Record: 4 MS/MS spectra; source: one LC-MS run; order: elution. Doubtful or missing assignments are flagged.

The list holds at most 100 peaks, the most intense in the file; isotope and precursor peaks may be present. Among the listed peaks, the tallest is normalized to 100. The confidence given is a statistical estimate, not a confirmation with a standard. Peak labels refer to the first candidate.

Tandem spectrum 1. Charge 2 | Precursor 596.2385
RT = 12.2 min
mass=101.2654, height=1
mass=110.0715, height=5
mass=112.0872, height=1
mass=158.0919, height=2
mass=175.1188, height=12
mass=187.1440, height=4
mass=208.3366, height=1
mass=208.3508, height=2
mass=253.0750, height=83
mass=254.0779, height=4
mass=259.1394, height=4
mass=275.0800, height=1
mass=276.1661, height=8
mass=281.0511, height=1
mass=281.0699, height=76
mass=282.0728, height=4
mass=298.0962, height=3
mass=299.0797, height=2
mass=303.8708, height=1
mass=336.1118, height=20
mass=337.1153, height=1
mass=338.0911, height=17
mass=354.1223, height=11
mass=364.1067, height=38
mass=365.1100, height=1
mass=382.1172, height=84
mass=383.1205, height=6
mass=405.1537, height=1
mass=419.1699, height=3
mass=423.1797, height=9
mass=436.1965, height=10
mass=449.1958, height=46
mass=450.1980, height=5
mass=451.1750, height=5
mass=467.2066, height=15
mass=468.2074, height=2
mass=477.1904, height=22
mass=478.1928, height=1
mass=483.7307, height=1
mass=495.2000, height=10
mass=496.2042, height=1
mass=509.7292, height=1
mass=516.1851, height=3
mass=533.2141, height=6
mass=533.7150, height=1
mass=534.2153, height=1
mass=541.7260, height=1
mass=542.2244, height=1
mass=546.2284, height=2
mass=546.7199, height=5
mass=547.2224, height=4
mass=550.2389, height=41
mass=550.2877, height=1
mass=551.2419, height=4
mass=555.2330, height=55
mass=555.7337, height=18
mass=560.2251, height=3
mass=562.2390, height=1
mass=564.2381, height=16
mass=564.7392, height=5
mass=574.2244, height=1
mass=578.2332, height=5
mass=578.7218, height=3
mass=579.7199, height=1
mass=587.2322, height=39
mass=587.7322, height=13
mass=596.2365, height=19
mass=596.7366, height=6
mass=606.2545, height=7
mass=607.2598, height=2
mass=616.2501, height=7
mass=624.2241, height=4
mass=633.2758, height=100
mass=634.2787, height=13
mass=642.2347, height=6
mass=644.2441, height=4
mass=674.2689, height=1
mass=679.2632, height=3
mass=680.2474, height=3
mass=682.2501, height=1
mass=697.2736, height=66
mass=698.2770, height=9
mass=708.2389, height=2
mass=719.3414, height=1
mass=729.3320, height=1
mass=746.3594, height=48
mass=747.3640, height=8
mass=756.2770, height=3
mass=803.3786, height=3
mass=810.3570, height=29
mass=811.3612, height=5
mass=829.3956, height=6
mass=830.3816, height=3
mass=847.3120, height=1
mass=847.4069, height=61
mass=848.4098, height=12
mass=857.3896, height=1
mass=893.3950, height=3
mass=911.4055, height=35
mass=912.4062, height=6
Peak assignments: 110.0715 = imm(H), 112.0872 = imm(R-17), 158.0919 = y1-17, 175.1188 = y1, 253.0750 = a2, 254.0779 = a2 13C, 259.1394 = y2-17, 275.0800 = int(NC[Carbamidomethyl]), 276.1661 = y2, 281.0699 = b2, 282.0728 = b2 13C, 354.1223 = a3, 364.1067 = b3-18, 365.1100 = b3-18 13C, 382.1172 = b3, 383.1205 = b3 13C, 419.1699 = y3-17, 436.1965 = y3, 467.2066 = a4, 468.2074 = a4 13C, 477.1904 = b4-18, 478.1928 = b4-18 13C, 495.2000 = b4, 496.2042 = b4 13C, 533.2141 = y4-17, 534.2153 = y4-17 13C, 550.2389 = y4, 551.2419 = y4 13C, 564.2381 = p-64^2, 564.7392 = p-64^2 13C, 587.2322 = p-18^2, 587.7322 = p-18^2 13C, 596.2365 = p^2, 596.7366 = p^2 13C, 624.2241 = b5-18, 633.2758 = y5-64, 634.2787 = y5-64 13C, 642.2347 = b5, 679.2632 = y5-18, 680.2474 = y5-17, 697.2736 = y5, 698.2770 = y5 13C, 746.3594 = y6-64, 747.3640 = y6-64 13C, 756.2770 = b6, 810.3570 = y6, 811.3612 = y6 13C, 847.4069 = y7-64, 848.4098 = y7-64 13C, 893.3950 = y7-18, 911.4055 = y7, 912.4062 = y7 13C
Interpretation: C[Pyro-carbamidomethyl]HTIM[Oxidation]NC[Carbamidomethyl]TR
Confidence in the match: leaning, 75%

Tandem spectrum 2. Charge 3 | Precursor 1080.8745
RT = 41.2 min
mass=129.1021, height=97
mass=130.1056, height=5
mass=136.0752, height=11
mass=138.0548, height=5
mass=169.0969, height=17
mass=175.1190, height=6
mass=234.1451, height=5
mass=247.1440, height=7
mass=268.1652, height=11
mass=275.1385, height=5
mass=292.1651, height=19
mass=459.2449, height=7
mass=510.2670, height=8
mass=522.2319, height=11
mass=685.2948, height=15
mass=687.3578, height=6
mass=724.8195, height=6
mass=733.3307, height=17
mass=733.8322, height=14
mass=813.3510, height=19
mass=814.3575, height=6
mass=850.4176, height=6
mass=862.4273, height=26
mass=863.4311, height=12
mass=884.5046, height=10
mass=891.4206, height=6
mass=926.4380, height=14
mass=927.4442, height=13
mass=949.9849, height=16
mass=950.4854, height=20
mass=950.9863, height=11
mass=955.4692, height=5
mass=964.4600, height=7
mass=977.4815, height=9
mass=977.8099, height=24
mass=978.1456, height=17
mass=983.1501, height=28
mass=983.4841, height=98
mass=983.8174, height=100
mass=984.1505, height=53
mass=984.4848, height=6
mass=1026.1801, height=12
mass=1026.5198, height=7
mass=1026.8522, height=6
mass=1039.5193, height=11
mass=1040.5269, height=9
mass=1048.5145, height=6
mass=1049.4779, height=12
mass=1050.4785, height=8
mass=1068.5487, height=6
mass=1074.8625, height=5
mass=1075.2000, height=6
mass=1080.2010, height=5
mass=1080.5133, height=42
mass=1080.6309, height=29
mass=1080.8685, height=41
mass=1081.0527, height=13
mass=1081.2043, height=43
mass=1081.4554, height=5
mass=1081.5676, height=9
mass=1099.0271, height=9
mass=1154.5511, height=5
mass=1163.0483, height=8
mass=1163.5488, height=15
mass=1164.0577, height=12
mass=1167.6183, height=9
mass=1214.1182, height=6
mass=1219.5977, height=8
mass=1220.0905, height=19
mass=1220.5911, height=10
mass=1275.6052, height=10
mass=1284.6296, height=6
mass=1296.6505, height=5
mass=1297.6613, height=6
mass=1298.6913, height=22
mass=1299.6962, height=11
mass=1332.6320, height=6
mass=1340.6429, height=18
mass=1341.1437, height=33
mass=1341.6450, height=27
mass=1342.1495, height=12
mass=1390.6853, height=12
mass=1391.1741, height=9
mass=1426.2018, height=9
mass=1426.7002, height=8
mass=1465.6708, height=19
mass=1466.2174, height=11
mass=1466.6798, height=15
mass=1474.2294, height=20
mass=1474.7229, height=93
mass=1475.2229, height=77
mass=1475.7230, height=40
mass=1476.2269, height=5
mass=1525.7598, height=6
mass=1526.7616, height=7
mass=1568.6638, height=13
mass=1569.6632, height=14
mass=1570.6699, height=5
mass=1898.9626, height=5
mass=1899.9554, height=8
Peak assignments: 129.1021 = y1-18, 130.1056 = y1-18 13C, 136.0752 = imm(Y), 234.1451 = y2, 268.1652 = int(PAV), 275.1385 = b2-17, 292.1651 = b2, 510.2670 = int(PAVNQ), 522.2319 = y4, 685.2948 = y5, 813.3510 = y6, 814.3575 = y6 13C, 926.4380 = y7, 927.4442 = y7 13C, 949.9849 = y15^2, 950.4854 = y15^2 13C, 950.9863 = y15^2 13C2, 983.1501 = y24^3, 983.4841 = y24^3 13C, 983.8174 = y24^3 13C2, 984.1505 = y24^3 13C3, 1039.5193 = y8, 1040.5269 = y8 13C, 1080.2010 = p^3, 1154.5511 = y18-17^2, 1163.0483 = y18^2, 1163.5488 = y18^2 13C, 1164.0577 = y18^2 13C2, 1167.6183 = y9, 1219.5977 = y19^2, 1220.0905 = y19^2 13C, 1220.5911 = y19^2 13C2, 1296.6505 = y10, 1297.6613 = y10 13C, 1340.6429 = b11, 1341.6450 = b11 13C, 1474.2294 = y24^2, 1474.7229 = y24^2 13C, 1475.2229 = y24^2 13C2, 1475.7230 = y24^2 13C3, 1525.7598 = y12, 1526.7616 = y12 13C, 1898.9626 = y15, 1899.9554 = y15 13C
Interpretation: YKPAVNQIEC[Carbamidomethyl]HPYLTQEKLIQYC[Carbamidomethyl]QSK with an M+2 precursor
Confidence in the match: leaning, 75%
Alternatives: YKPAVNQ[Deamidated]IEC[Carbamidomethyl]HPYLTQEKLIQYC[Carbamidomethyl]QSK with an M+1 precursor, doubtful, 10%; YKPAVN[Deamidated]QIEC[Carbamidomethyl]HPYLTQEKLIQYC[Carbamidomethyl]QSK with an M+1 precursor, doubtful, 10%
A deamidated peptide is hard to tell from a heavier isotope of the unmodified one.

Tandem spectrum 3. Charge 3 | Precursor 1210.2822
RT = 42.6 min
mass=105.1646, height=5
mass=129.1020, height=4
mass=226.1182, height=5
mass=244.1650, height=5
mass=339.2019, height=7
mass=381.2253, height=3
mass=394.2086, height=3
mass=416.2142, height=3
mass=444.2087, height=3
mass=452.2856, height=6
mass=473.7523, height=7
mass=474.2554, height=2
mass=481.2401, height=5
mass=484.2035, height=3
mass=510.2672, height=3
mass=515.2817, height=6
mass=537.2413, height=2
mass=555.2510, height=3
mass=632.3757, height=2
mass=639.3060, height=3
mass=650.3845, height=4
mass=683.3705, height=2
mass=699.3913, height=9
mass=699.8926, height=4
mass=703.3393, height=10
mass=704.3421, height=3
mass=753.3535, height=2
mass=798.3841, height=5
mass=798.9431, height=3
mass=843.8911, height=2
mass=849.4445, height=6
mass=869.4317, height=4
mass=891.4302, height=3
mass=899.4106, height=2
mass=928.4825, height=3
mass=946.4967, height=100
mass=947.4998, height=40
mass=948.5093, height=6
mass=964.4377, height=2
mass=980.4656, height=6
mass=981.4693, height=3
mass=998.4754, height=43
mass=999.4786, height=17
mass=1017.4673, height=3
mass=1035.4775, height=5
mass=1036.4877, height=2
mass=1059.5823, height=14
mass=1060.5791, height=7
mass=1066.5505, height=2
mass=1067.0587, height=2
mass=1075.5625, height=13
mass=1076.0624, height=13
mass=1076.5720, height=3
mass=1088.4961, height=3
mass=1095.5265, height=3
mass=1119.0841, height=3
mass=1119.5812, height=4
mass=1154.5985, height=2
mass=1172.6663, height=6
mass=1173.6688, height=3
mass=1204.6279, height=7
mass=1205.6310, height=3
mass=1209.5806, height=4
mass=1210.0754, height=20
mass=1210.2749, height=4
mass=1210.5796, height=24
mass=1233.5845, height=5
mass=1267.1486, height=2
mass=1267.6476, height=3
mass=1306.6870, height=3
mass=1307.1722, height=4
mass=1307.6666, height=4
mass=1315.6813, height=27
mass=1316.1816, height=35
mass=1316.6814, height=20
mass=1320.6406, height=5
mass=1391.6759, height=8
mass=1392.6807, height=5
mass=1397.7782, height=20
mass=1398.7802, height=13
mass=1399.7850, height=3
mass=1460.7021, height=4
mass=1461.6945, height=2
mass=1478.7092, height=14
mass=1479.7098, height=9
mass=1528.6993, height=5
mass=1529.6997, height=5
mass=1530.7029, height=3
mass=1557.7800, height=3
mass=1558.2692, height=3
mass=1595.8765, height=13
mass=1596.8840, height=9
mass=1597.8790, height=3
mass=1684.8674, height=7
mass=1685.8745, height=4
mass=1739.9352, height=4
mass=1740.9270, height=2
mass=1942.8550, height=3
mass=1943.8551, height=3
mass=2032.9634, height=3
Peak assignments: 129.1020 = y1-18, 226.1182 = int(PQ), 244.1650 = y2, 339.2019 = b3-18, 381.2253 = y3, 394.2086 = int(PPQA), 416.2142 = int(KEAS), 452.2856 = int(PQLL), 473.7523 = y8^2, 474.2554 = y8^2 13C, 481.2401 = int(PPQAS), 484.2035 = int(PADAE), 510.2672 = y4, 515.2817 = b5, 639.3060 = y5, 650.3845 = int(PTPQLL), 683.3705 = b7, 699.3913 = y12^2, 699.8926 = y12^2 13C, 703.3393 = int(PPIEEH), 704.3421 = int(PPIEEH) 13C, 849.4445 = y7, 869.4317 = b9, 928.4825 = y8-18, 946.4967 = y8, 947.4998 = y8 13C, 948.5093 = y8 13C2, 980.4656 = b10-18, 981.4693 = b10-18 13C, 998.4754 = b10, 999.4786 = b10 13C, 1059.5823 = y9, 1060.5791 = y9 13C, 1066.5505 = y21-18^2, 1067.0587 = y21-18^2 13C, 1075.5625 = y21^2, 1076.0624 = y21^2 13C, 1076.5720 = y21^2 13C2, 1095.5265 = b11, 1119.0841 = y22^2, 1119.5812 = y22^2 13C, 1154.5985 = y23^2, 1172.6663 = y10, 1173.6688 = y10 13C, 1267.1486 = y25^2, 1267.6476 = y25^2 13C, 1306.6870 = y26-18^2, 1307.1722 = y26-17^2, 1307.6666 = y26-17^2 13C, 1315.6813 = y26^2, 1316.1816 = y26^2 13C, 1316.6814 = y26^2 13C2, 1320.6406 = b13, 1391.6759 = b14, 1392.6807 = b14 13C, 1397.7782 = y12, 1398.7802 = y12 13C, 1399.7850 = y12 13C2, 1460.7021 = b15-18, 1461.6945 = b15-18 13C, 1478.7092 = b15, 1479.7098 = b15 13C, 1595.8765 = y14, 1596.8840 = y14 13C, 1597.8790 = y14 13C2, 1739.9352 = y16, 1740.9270 = y16 13C, 2032.9634 = b22
Interpretation: VKEASPADAEPPQASPGQGAGSPTPQLLPPIEEHPK with an M+1 precursor
Confidence in the match: confident, 99%

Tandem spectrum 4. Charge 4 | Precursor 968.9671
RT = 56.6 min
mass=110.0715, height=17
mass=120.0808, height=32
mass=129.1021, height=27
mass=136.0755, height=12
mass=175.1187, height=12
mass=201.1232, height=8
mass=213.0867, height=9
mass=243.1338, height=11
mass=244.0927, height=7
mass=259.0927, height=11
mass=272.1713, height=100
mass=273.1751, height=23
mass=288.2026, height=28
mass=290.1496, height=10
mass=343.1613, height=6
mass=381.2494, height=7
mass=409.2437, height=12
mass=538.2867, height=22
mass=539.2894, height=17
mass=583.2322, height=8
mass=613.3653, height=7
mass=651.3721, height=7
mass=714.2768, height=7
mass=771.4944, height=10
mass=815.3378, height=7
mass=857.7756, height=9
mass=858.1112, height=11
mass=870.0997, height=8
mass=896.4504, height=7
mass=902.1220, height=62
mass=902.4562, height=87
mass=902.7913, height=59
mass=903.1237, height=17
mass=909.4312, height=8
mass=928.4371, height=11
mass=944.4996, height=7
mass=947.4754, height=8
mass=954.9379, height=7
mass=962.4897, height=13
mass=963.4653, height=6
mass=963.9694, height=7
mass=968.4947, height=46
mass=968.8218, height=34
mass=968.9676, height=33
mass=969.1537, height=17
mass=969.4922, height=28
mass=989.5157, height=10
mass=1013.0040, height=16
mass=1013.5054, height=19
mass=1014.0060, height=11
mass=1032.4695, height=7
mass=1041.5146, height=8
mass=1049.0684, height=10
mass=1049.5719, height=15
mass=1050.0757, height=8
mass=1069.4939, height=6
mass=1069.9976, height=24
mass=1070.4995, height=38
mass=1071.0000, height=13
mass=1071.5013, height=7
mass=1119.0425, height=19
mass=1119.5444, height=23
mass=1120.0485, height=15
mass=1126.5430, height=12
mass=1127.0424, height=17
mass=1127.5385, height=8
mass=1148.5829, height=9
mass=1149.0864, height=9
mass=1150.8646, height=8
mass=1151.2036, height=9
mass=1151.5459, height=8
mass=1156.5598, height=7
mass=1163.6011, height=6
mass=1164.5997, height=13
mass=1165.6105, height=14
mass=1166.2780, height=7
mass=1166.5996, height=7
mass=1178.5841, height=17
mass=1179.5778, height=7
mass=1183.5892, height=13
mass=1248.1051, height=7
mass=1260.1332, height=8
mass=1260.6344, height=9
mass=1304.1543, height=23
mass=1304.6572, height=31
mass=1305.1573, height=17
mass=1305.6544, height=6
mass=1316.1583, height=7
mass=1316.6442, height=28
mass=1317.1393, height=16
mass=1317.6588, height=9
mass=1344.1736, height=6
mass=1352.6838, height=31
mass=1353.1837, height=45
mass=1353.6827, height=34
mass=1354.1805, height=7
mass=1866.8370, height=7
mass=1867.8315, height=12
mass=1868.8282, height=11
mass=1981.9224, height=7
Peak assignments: 110.0715 = imm(H), 120.0808 = imm(F), 136.0755 = imm(Y), 259.0927 = b2, 290.1496 = int(FAA), 343.1613 = int(VDQ), 583.2322 = b5-18, 714.2768 = b6-18, 815.3378 = y7, 902.1220 = y24^3, 902.4562 = y24^3 13C, 902.7913 = y24^3 13C2, 903.1237 = y24^3 13C3, 928.4371 = y8, 947.4754 = y16-17^2, 1041.5146 = y9, 1148.5829 = y20^2, 1149.0864 = y20^2 13C, 1178.5841 = y10, 1179.5778 = y10 13C, 1304.1543 = y23^2, 1304.6572 = y23^2 13C, 1305.1573 = y23^2 13C2, 1305.6544 = y23^2 13C3, 1344.1736 = y24-17^2, 1352.6838 = y24^2, 1353.1837 = y24^2 13C, 1353.6827 = y24^2 13C2, 1354.1805 = y24^2 13C3
Interpretation: EEVDQMFAAFPPDVTGNLDYKNLVHIITHGEEKD with an M+1 precursor
Confidence in the match: fairly confident, 90%

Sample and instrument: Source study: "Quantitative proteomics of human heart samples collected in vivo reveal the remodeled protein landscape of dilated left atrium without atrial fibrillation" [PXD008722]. The sample was obtained from Homo sapiens. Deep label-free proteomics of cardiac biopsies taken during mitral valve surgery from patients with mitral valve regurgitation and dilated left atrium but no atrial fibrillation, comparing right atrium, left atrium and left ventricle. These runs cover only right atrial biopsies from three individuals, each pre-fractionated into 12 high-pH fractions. The sample: material: right atrium biopsy; clinical group: mitral valve regurgitation; fraction: 4. Proteolytic enzyme: trypsin. Acquisition: HCD on Q Exactive.